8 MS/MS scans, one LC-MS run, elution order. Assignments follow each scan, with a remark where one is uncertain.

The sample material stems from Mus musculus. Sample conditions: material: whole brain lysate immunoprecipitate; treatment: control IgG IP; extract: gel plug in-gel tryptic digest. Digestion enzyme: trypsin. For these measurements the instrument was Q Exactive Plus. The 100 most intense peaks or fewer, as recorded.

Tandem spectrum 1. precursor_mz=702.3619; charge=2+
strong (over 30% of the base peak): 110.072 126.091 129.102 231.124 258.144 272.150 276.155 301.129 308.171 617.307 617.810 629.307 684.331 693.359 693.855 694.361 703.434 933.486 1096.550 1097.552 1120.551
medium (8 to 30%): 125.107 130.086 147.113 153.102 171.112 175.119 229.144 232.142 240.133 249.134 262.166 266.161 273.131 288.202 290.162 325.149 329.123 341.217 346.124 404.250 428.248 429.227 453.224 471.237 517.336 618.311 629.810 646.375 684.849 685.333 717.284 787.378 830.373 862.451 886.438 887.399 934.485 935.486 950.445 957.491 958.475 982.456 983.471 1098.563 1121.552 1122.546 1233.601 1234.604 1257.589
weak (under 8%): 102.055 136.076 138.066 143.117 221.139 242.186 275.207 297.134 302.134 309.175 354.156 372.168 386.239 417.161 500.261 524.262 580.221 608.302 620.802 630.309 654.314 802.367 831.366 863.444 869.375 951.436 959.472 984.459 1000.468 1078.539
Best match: [Acetyl]-KHYASEEIKEK (0.85)
Theoretical neutral mass: 1402.7092 Da
Precursor mass error: +0.0 ppm
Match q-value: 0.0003
Annotation: 102.055 Imm-E | 110.072 Imm-H | 129.102 y1-H2O+ | 130.086 y1-NH3+ | 136.076 Imm-Y | 143.117 a1+ | 147.113 y1+ | 171.112 b1+ | 242.186 int. IK | 258.144 y2-H2O+ | 276.155 y2+ | 290.162 b2-H2O+ | 301.129 int. HY | 302.134 int. HY 13C | 308.171 b2+ | 309.175 b2+ 13C | 346.124 int. SEE | 372.168 int. HYA | 386.239 y3-H2O+ | 404.250 y3+ | 417.161 int. ASEE | 453.224 b3-H2O+ | 471.237 b3+ | 517.336 y4+ | 524.262 b4-H2O+ | 608.302 y10-H2O++ | 617.307 y10++ | 617.810 y10++ 13C | 618.311 y10++ 13C2 | 620.802 b10-NH3++ | 629.307 b5+ | 630.309 b5+ 13C | 646.375 y5+ | 693.359 prec-H2O++ | 693.855 prec-H2O++ 13C | 694.361 prec-H2O++ 13C2 | 862.451 y7+ | 869.375 b7-H2O+ | 887.399 b7+ | 933.486 y8+ | 934.485 y8+ 13C | 935.486 y8+ 13C2 | 982.456 b8-H2O+ | 1000.468 b8+ | 1078.539 y9-H2O+ | 1096.550 y9+ | 1097.552 y9+ 13C | 1098.563 y9+ 13C2 | 1233.601 y10+ | 1234.604 y10+ 13C | 1257.589 b10+

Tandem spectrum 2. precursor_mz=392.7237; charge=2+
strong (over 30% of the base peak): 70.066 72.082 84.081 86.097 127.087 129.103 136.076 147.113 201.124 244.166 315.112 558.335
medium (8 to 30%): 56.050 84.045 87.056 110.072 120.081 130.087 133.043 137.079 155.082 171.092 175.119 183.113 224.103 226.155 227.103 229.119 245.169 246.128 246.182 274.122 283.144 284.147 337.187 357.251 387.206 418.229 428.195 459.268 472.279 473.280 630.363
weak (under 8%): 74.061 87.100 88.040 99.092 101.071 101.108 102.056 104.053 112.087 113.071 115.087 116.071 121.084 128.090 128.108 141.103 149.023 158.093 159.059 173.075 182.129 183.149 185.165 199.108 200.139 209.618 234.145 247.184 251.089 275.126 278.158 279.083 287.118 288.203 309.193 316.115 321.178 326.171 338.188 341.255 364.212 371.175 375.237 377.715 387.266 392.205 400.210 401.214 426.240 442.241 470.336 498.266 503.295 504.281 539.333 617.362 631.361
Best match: [Delta:H(2)C(2)]-GAC[Carbamidomethyl]LLPK (0.90)
Theoretical neutral mass: 783.4313 Da
Precursor mass error: +2.0 ppm
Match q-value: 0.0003
Annotation: 56.050 a1+ | 70.066 Imm-P | 84.045 b1+ | 84.081 Imm-K-NH3 | 86.097 Imm-L/I | 87.100 Imm-L/I 13C | 101.108 Imm-K | 127.087 a2+ | 128.090 a2+ 13C | 129.103 y1-H2O+ | 130.087 y1-NH3+ | 133.043 Imm-C(cam) | 147.113 y1+ | 155.082 b2+ | 226.155 y2-H2O+ | 244.166 y2+ | 245.169 y2+ 13C | 287.118 a3+ | 315.112 b3+ | 316.115 b3+ 13C | 357.251 y3+ | 387.206 int. C[Carbamidomethyl]LL | 428.195 b4+ | 470.336 y4+ | 630.363 y5+ | 631.361 y5+ 13C

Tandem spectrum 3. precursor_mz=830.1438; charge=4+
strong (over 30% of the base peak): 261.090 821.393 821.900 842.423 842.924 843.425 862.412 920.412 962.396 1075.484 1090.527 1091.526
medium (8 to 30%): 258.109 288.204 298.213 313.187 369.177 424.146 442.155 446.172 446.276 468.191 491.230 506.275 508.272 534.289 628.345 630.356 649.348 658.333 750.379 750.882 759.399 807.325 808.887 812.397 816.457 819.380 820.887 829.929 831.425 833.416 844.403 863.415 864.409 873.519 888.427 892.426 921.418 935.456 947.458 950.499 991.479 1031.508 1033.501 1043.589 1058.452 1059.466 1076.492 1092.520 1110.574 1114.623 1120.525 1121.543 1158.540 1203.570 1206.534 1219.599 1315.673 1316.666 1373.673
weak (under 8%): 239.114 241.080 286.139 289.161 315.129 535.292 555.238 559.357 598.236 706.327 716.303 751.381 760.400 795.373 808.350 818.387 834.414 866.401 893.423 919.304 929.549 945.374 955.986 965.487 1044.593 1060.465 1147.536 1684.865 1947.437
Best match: NVGNNSFNDIMEANLPSPSPKPTPSSDMTVR selected as M+1 (0.90)
Theoretical neutral mass: 3315.5500 Da
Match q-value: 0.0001
Annotation: 286.139 int. TPS | 313.187 int. SPK | 315.129 int. EAN | 369.177 int. PSPS | 446.172 int. MEAN | 506.275 y4+ | 658.333 y12++ | 716.303 b7-NH3+ | 750.379 y14++ | 750.882 y14++ 13C | 751.381 y14++ 13C2 | 795.373 y7+ | 833.416 y16-H2O++ | 842.423 y16++ | 842.924 y16++ 13C | 843.425 y16++ 13C2 | 892.426 y8+ | 893.423 y8+ 13C | 945.374 b9-NH3+ | 947.458 y18-NH3++ | 955.986 y18++ | 962.396 b9+ | 1058.452 b10-NH3+ | 1075.484 b10+ | 1076.492 b10+ 13C | 1090.527 y10+ | 1091.526 y10+ 13C | 1121.543 y21++ | 1206.534 b11+ | 1315.673 y12+ | 1316.666 y12+ 13C

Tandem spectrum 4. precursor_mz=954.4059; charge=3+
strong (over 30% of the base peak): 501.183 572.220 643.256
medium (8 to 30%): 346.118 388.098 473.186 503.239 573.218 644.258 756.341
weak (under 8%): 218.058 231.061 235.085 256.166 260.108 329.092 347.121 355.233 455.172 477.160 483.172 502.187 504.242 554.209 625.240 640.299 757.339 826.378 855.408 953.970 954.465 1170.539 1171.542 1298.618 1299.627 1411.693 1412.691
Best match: C[Carbamidomethyl]GQMFSEGEEMYLQGSSIWHPAC[Carbamidomethyl]R selected as M+1 (0.90)
Theoretical neutral mass: 2859.1873 Da
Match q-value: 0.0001
Annotation: 218.058 b2+ | 329.092 b3-NH3+ | 346.118 b3+ | 347.121 b3+ 13C | 477.160 b4+ | 503.239 y4+ | 504.242 y4+ 13C | 640.299 y5+ | 826.378 y6+ | 1170.539 y10+ | 1171.542 y10+ 13C | 1298.618 y11+ | 1299.627 y11+ 13C | 1411.693 y12+ | 1412.691 y12+ 13C

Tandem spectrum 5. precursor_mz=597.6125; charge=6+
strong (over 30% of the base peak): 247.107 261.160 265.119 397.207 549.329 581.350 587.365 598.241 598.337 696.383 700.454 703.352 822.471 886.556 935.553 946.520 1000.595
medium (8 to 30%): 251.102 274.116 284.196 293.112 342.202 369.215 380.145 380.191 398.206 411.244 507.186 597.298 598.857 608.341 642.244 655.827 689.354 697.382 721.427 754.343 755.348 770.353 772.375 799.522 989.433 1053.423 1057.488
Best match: EYYSEADASHC[Carbamidomethyl]IQQILESVNHC[Carbamidomethyl]HLN[Deamidated]GIVHR (0.60)
Annotation: 265.119 a2+ | 293.112 b2+ | 380.145 int. YSE | 411.244 y3+ | 581.350 y5+ | 696.383 y6+ | 697.382 y6+ 13C | 772.375 y13++ | 946.520 y8+

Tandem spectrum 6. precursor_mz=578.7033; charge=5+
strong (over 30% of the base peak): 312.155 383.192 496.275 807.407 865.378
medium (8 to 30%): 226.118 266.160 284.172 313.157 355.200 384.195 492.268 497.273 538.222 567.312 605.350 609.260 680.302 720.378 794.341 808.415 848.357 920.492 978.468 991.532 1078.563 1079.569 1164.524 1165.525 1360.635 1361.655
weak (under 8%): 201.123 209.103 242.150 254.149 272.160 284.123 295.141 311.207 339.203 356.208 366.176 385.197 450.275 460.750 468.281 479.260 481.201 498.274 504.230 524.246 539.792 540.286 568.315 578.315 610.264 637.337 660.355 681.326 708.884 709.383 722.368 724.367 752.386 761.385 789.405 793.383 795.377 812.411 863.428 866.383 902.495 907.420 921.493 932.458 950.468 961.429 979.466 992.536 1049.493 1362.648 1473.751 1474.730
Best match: [Delta:H(2)C(2)]-VADALANAAGHLDDLPGALSALSDLHAHK (0.90)
Theoretical neutral mass: 2888.4781 Da
Precursor mass error: +0.7 ppm
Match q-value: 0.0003
Annotation: 201.123 int. LS | 209.103 int. HA | 226.118 int. PGA | 242.150 int. GAL | 254.149 int. ALS-H2O | 266.160 y2-H2O+ | 272.160 int. ALS | 284.172 y2+ | 312.155 b3+ | 313.157 b3+ 13C | 339.203 int. LPGA | 355.200 a4+ | 366.176 int. HLD | 383.192 b4+ | 384.195 b4+ 13C | 385.197 b4+ 13C2 | 460.750 y8++ | 468.281 a5+ | 481.201 int. HLDD | 492.268 y4+ | 496.275 b5+ | 497.273 int. PGALSA | 498.274 int. PGALSA 13C | 567.312 b6+ | 568.315 b6+ 13C | 605.350 y5+ | 660.355 y13++ | 708.884 y14++ | 709.383 y14++ 13C | 720.378 y6+ | 752.386 b8+ | 789.405 y7-H2O+ | 807.407 y7+ | 808.415 y7+ 13C | 863.428 b10-NH3+ | 920.492 y8+ | 921.493 y8+ 13C | 991.532 y9+ | 992.536 y9+ 13C | 1078.563 y10+ | 1079.569 y10+ 13C | 1360.635 b14+

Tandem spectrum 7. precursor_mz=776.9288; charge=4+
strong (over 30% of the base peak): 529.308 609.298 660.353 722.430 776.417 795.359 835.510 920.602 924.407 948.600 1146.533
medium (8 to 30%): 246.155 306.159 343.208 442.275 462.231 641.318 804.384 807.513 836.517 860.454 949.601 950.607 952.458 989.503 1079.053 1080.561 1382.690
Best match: INRPALGILPPENFVDKLQESLMSVAPR (0.90)
Theoretical neutral mass: 3103.6852 Da
Precursor mass error: +0.3 ppm
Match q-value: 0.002
Annotation: 343.208 y3+ | 442.275 y4+ | 529.308 y5+ | 660.353 y6+ | 722.430 b7+ | 807.513 a8+ | 835.510 b8+ | 836.517 b8+ 13C | 860.454 y8+ | 920.602 a9+ | 948.600 b9+ | 949.601 b9+ 13C | 950.607 b9+ 13C2 | 989.503 y9+ | 1079.053 y19++

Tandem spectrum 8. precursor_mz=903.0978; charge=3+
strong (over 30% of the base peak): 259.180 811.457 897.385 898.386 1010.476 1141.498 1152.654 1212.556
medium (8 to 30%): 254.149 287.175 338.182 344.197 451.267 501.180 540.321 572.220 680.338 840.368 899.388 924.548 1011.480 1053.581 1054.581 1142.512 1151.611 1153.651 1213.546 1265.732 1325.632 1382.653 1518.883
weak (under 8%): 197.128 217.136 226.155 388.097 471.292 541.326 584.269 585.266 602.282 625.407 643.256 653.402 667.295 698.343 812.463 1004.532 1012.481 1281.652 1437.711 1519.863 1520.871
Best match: SATDNLISDTSYLIAMLGC[Carbamidomethyl]NDIYR selected as M+1 (0.90)
Theoretical neutral mass: 2705.2677 Da
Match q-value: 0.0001
Annotation: 338.182 y2+ | 451.267 y3+ | 584.269 b6-H2O+ | 602.282 b6+ | 680.338 y5+ | 698.343 b7-NH3+ | 840.368 y6+ | 897.385 y7+ | 898.386 y7+ 13C | 899.388 y7+ 13C2 | 1010.476 y8+ | 1011.480 y8+ 13C | 1012.481 y8+ 13C2 | 1141.498 y9+ | 1212.556 y10+ | 1325.632 y11+